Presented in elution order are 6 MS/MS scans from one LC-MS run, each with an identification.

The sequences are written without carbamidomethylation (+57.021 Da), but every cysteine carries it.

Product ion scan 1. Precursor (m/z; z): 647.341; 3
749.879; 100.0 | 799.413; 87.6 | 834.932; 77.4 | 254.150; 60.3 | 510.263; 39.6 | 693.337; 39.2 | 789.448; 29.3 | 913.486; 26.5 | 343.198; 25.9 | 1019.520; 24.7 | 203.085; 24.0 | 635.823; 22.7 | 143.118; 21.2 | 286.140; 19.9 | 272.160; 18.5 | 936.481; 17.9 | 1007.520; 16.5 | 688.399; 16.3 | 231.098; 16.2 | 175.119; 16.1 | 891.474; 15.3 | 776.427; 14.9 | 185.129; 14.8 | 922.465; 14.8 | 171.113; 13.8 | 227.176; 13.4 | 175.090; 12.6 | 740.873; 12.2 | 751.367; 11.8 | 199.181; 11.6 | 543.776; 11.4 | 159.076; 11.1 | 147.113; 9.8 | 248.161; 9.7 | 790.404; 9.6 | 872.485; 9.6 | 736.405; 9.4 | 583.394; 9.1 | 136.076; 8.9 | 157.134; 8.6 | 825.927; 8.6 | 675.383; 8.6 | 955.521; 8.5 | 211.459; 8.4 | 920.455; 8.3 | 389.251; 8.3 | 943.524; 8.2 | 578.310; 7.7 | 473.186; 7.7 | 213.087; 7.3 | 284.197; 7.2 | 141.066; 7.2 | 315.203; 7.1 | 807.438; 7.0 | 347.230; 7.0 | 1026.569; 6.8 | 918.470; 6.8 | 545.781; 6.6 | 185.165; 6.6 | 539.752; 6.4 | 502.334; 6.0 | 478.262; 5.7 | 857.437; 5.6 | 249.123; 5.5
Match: GTLAVLN[+0.9840]DEIHTGRDVTK
Match confidence: 0.99
Explained peaks: y1 at 147.113, y2 at 248.161, y3 at 347.230, y6 at 675.383, y7 at 776.427, y8 at 913.486, y9 at 1026.569, y10++ at 578.310, y11++ at 635.823, y12++ at 693.337, y13++ at 749.879, y14++ at 799.413, y15++ at 834.932, y16++ at 891.474, b2 at 159.076, b3 at 272.160, b4 at 343.198, y13-H2O++ at 740.873, y14-H2O++ at 790.404, y15-H2O++ at 825.927, b2-H2O at 141.066, b3-H2O at 254.150, a4 at 315.203, internal-AV-CO at 143.118, internal-LA-CO at 157.134, internal-AV at 171.113, internal-LA at 185.129, internal-LAV at 284.197, internal-LN[+0.9840]DE at 473.186

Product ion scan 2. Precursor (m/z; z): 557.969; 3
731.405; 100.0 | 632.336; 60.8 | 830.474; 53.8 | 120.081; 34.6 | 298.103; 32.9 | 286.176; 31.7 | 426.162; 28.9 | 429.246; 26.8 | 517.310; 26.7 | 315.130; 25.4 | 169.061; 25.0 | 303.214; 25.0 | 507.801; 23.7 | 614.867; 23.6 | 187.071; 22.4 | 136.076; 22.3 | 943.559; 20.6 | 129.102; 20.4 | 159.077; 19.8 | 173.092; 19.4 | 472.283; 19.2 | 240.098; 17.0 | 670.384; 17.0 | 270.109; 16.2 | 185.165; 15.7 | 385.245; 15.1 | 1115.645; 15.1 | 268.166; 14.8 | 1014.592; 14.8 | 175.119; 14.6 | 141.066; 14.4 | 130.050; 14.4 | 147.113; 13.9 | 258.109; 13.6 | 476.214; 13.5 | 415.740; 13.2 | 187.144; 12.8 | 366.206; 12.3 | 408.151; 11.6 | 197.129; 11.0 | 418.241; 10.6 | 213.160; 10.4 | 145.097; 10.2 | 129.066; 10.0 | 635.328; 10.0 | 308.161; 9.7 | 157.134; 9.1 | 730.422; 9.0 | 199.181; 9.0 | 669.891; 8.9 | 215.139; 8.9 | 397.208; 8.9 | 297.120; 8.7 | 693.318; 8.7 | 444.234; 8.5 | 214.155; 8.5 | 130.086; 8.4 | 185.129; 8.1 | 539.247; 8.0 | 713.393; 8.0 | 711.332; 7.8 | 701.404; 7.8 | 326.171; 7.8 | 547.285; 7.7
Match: EGEQITALVVN[+0.9840]VDRK
Match confidence: 0.99
Explained peaks: y1 at 147.113, y2 at 303.214, y3 at 418.241, y4 at 517.310, y5 at 632.336, y6 at 731.405, y6++ at 366.206, y7 at 830.474, y7++ at 415.740, y8 at 943.559, y8++ at 472.283, y9 at 1014.592, y9++ at 507.801, y10 at 1115.645, y11++ at 614.867, b2 at 187.071, y1-H2O at 129.102, y1-NH3 at 130.086, y5-NH3++ at 308.161, y6-H2O at 713.393, y12-H2O++ at 669.891, y12-NH3++ at 670.384, b2-H2O at 169.061, b3-H2O at 298.103, b4-H2O at 426.162, b5-H2O at 539.247, b7-H2O at 711.332, a2 at 159.077, internal-TA-CO at 145.097, internal-AL-CO at 157.134, internal-TA at 173.092, internal-AL at 185.129, internal-LV-CO at 185.165, internal-IT-CO at 187.144, internal-IT-H2O at 197.129, internal-LV at 213.160, internal-IT at 215.139, internal-EQ-H2O at 240.098, internal-EQ at 258.109, internal-ITA-H2O at 268.166, internal-ITA at 286.176, internal-GEQ-H2O at 297.120, internal-GEQ at 315.130, internal-TALV at 385.245

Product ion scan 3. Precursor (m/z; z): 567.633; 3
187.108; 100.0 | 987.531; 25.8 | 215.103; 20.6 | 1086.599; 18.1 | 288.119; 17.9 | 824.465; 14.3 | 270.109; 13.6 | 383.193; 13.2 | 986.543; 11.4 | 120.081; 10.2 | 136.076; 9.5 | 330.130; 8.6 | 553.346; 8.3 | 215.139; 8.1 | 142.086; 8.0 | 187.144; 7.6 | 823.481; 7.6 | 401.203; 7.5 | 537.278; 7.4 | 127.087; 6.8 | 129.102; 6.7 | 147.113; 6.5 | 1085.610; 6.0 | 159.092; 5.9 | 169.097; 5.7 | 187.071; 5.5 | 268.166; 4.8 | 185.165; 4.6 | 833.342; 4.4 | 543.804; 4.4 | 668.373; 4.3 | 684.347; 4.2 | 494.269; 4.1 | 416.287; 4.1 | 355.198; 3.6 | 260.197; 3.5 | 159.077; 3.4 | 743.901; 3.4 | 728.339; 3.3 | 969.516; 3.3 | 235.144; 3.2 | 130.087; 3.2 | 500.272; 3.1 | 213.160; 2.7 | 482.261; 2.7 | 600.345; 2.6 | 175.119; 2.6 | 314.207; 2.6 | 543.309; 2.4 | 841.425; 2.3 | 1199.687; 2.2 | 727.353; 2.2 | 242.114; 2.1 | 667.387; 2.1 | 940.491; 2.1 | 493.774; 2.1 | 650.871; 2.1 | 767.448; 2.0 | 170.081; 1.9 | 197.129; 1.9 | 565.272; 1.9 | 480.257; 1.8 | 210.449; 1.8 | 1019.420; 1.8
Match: DVDATIVYGVN[+0.9840]HGVLK
Match confidence: 0.98
Explained peaks: y1 at 147.113, y2 at 260.197, y4 at 416.287, y5 at 553.346, y6 at 668.373, y7 at 767.448, y8 at 824.465, y9 at 987.531, y9++ at 494.269, y10 at 1086.599, y10++ at 543.804, y11 at 1199.687, y11++ at 600.345, y12++ at 650.871, y14++ at 743.901, b2 at 215.103, b3 at 330.130, y1-H2O at 129.102, y1-NH3 at 130.087, a2 at 187.108, internal-DA-CO at 159.077, internal-IV-CO at 185.165, internal-DA at 187.071, internal-TI-CO at 187.144, internal-TI-H2O at 197.129, internal-IV at 213.160, internal-TI at 215.139, internal-DAT-H2O at 270.109, internal-DAT at 288.119, internal-TIV at 314.207, internal-DATI at 401.203, imm. Y at 136.076

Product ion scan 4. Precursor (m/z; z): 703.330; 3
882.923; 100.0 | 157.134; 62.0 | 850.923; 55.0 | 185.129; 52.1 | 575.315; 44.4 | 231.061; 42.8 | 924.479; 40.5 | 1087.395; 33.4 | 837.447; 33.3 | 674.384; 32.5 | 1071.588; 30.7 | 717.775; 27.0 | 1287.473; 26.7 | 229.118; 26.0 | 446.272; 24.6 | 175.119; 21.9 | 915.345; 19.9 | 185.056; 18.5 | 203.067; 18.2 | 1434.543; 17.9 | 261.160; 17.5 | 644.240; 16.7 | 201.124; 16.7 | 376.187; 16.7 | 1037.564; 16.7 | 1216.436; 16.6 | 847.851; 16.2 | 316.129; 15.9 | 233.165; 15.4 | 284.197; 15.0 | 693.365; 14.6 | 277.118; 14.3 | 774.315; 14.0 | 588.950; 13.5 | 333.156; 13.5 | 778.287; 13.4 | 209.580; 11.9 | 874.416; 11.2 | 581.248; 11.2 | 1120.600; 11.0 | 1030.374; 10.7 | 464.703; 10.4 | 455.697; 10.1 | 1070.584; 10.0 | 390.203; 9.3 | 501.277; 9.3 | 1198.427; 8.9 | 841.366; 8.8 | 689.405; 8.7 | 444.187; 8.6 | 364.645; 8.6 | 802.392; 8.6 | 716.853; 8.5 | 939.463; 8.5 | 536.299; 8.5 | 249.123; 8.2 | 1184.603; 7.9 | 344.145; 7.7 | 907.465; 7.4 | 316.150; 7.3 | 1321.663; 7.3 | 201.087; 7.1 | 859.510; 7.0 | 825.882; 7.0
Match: DDLPW[+31.9898]QHM[+15.9949]LSYVESAIR
Match confidence: 0.85
Explained peaks: y1 at 175.119, y4 at 446.272, y5 at 575.315, y6 at 674.384, y7 at 837.447, y8 at 924.479, y9 at 1037.564, y10 at 1184.603, y11 at 1321.663, y14++ at 882.923, y14+++ at 588.950, y15++ at 939.463, b2 at 231.061, b3 at 344.145, y10-CH4SO at 1120.600, y12-NH3++ at 716.853, y13-NH3++ at 825.882, y14-CH4SO++ at 850.923, y14-NH3++ at 874.416, y15-CH4SO++ at 907.465, a2 at 203.067, a3 at 316.150, internal-PW[+31.9898]Q at 444.187, internal-PW[+31.9898]QH at 581.248, internal-PW[+31.9898]QHM[+15.9949]L at 841.366

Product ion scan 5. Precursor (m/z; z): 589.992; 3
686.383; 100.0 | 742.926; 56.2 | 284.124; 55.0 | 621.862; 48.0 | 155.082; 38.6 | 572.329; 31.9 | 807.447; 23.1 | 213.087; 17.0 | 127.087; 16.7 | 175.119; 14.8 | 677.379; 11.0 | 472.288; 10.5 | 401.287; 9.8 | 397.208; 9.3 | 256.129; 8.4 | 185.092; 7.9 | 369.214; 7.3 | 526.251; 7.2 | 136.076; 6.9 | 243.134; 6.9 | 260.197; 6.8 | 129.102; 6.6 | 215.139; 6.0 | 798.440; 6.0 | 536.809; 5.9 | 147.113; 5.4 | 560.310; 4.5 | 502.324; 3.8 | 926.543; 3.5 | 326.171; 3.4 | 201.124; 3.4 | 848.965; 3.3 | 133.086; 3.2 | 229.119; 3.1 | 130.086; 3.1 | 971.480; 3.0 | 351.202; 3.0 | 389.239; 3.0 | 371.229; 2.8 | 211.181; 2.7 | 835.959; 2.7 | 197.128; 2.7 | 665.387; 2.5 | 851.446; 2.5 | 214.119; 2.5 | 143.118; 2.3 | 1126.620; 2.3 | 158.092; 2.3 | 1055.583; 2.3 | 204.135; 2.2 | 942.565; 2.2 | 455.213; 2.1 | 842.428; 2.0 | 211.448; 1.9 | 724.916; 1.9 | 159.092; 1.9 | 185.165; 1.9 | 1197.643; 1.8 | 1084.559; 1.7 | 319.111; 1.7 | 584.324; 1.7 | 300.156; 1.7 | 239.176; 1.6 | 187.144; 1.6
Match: [+26.0157]-AGEIEVAESAIRDIIR
Match confidence: 0.85
Explained peaks: y1 at 175.119, y3 at 401.287, y8++ at 472.288, y9++ at 536.809, y10++ at 572.329, y11++ at 621.862, y12++ at 686.383, y13++ at 742.926, y14++ at 807.447, y15++ at 835.959, b2 at 155.082, b3 at 284.124, b4 at 397.208, b5 at 526.251, y1-NH3 at 158.092, y8-NH3 at 926.543, y9-NH3 at 1055.583, y10-NH3 at 1126.620, y12-H2O++ at 677.379, y14-H2O++ at 798.440, a2 at 127.087, a3 at 256.129, a4 at 369.214, internal-EV-CO at 201.124, internal-EI-CO at 215.139, internal-EV at 229.119, internal-EI at 243.134, internal-GEI at 300.156

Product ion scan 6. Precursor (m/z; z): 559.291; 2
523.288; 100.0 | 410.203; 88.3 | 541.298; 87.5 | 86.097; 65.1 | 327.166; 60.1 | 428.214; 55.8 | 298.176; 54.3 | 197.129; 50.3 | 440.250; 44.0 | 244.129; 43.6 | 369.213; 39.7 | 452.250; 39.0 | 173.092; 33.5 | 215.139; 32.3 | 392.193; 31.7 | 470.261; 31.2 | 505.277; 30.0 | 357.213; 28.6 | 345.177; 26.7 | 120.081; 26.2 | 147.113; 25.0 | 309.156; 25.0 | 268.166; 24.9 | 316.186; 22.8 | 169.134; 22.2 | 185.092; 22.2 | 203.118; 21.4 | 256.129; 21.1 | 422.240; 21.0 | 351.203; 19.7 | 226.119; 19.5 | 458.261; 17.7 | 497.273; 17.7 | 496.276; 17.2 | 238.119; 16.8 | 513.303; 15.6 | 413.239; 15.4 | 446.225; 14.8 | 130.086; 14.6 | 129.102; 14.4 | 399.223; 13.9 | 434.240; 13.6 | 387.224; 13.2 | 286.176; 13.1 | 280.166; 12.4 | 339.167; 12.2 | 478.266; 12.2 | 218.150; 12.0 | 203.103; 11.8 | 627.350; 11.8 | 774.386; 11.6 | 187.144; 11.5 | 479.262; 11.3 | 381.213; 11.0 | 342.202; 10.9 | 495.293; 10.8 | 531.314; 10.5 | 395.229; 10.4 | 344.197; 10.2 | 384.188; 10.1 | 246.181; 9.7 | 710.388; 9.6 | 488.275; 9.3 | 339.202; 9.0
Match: [+26.0157]-LGFM[+15.9949]SFFVK
Match confidence: 0.85
Explained peaks: y1 at 147.113, y2 at 246.181, y5 at 627.350, y6 at 774.386, b2 at 197.129, b3 at 344.197, y1-H2O at 129.102, y1-NH3 at 130.086, y4-NH3 at 523.288, y6-CH4SO at 710.388, a2 at 169.134, imm. L/I at 86.097, imm. F at 120.081

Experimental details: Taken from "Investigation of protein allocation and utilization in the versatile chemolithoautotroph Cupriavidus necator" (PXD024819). The biological material was derived from Cupriavidus necator H16. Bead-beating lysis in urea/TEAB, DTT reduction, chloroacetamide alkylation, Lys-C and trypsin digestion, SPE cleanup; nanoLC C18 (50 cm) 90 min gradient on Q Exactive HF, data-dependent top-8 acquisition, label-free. The sample: strain: H16 (DSM 428); genome: GCA_000009285.2; material: whole cells; setting: chemostat steady state; medium: minimal medium, ammonium limitation (fructose carbon source); dilution rate: 0.25 per hour. The proteins had been digested by trypsin. MS/MS on Q Exactive HF, fragmentation by HCD.